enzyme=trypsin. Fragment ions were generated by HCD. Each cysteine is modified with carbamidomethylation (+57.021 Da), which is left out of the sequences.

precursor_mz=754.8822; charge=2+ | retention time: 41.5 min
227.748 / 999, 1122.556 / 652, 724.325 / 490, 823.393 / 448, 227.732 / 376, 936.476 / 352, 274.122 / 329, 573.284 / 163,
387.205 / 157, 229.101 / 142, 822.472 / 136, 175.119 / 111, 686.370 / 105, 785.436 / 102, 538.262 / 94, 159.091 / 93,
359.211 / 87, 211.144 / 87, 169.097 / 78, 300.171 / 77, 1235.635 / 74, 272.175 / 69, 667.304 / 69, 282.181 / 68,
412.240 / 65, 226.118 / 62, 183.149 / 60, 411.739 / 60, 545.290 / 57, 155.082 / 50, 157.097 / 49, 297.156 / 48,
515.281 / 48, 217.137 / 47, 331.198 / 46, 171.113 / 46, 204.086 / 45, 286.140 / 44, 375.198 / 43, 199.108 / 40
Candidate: AAMIWIVGEYAER
How sure: secure
PTMs: none; Formula: C69H105N17O19S; Monoisotopic mass: 1507.7493 Da; Explained intensity: 59%; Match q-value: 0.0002; Precursor neutral mass: 1507.750 Da
Annotated peaks:
ion	m/z
internal VG	157.10
imm W	159.09
y1	175.12
internal IW-28	272.18
b3	274.12
internal VGE	286.14
internal IW	300.17
a4	359.21
y3	375.20
b4	387.21
y4	538.26
a5	545.29
b5	573.28
y5	667.30
b6	686.37
y6	724.33
b7	785.44
y7	823.39
y8	936.48
y9	1122.56
y10	1235.64